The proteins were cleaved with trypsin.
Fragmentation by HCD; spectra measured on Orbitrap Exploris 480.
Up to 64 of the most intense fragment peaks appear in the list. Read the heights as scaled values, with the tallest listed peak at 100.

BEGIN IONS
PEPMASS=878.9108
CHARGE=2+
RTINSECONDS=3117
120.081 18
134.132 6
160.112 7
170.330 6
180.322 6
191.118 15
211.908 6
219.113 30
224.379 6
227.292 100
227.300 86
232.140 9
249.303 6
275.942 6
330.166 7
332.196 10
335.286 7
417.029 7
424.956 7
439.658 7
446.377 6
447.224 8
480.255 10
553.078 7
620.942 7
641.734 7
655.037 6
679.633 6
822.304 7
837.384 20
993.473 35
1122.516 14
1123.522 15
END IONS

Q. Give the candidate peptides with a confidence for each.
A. FALDTSEGVNQDTFGR (confidence 99%)

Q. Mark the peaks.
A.
120.081,imm. F
191.118,a2
219.113,b2
232.140,y2
330.166,int(LDT)
332.196,b3
447.224,b4
480.255,y4
837.384,y7
993.473,y9
1122.516,y10
1123.522,y10+i

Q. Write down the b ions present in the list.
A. b2, b3 and b4.

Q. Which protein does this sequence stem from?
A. Collagen alpha-3(VI) chain (COL6A3, P12111), residues 2405 to 2420.